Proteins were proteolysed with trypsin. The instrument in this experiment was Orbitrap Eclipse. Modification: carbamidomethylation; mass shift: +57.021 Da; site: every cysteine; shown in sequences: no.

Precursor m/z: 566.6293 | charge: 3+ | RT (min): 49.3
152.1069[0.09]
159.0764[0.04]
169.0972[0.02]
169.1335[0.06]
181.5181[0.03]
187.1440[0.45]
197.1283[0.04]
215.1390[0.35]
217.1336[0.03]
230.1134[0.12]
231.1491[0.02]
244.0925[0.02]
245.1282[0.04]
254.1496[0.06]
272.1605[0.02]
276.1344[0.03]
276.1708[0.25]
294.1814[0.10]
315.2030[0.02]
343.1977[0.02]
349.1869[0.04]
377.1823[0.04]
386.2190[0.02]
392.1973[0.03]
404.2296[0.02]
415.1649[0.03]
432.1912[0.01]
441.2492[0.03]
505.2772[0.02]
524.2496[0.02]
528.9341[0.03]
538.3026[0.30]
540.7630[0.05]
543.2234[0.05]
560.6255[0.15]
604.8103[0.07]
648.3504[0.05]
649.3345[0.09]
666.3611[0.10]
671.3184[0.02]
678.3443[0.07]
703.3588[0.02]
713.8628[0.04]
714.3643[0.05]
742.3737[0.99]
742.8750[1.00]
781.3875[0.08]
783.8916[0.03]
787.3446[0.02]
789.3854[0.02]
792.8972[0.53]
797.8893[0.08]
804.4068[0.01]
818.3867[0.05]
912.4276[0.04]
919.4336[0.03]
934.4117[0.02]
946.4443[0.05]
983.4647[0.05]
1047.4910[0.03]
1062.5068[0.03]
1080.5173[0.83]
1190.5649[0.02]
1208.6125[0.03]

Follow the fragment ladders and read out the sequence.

The 3+ precursor ion, m/z 566.6293, has neutral mass 1696.866 Da.

Stepping through the y ions from the C-terminus, beginning from water plus a proton (19.018):
y2 294.1814: +275.1636 = a mass that would fit F + K
y3 441.2492: +147.0678 = F
y4 538.3026: +97.0534 = P
y5 666.3611: +128.0585 = Q
y6 781.3875: +115.0264 = D
y7 912.4276: +131.0401 = M
y8 983.4647: +71.0371 = A
y9 1080.5173: +97.0526 = P
y10 1208.6125: +128.0952 = K
Going from the last y ion to the whole peptide (MH+): 489.26 = unidentified residues

b series, N-terminal residue first, counted from a proton (1.007):
b2 215.1390: +214.1317 = a mass that would fit L/I + T
b3 272.1605: +57.0215 = G
b4 343.1977: +71.0372 = A

The complement of y 1208.6125 lies 147.07 from b 343.1977: F

Putting the steps together: [214.1317]GAFKPAMDQPF[275.1636]. This is not a full sequence.

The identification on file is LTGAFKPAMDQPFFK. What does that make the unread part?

214.1317 Da is LT, whose residues add up to 214.132.
275.1636 Da is FK, whose residues add up to 275.163.
Peptide mass: 1696.865 Da (calculated).

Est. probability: 0.99
Identified fragments: 159.0764 (internal TG), 169.0972 (internal PA), 187.1440 (a2), 197.1283 (b2-H2O), 215.1390 (b2), 217.1336 (internal PF-CO), 230.1134 (internal TGA), 244.0925 (internal DQ), 245.1282 (internal PF), 254.1496 (b3-H2O), 272.1605 (b3), 276.1344 (internal GAF), 276.1708 (y2-H2O), 294.1814 (y2), 315.2030 (a4), 343.1977 (b4), 377.1823 (internal TGAF), 392.1973 (internal PFF), 404.2296 (internal GAFK), 415.1649 (internal PAMD), 441.2492 (y3), 528.9341 (y14³⁺), 538.3026 (y4), 540.7630 (y9²⁺), 543.2234 (internal PAMDQ), 560.6255 (parent-H2O³⁺), 604.8103 (y10²⁺), 649.3345 (y5-NH3), 666.3611 (y5), 678.3443 (y11²⁺), 713.8628 (y12²⁺), 714.3643 (y12²⁺ 13C), 742.3737 (y13²⁺), 742.8750 (y13²⁺ 13C), 781.3875 (y6), 783.8916 (y14-H2O²⁺), 792.8972 (y14²⁺), 912.4276 (y7), 983.4647 (y8), 1062.5068 (y9-H2O), 1080.5173 (y9), 1208.6125 (y10)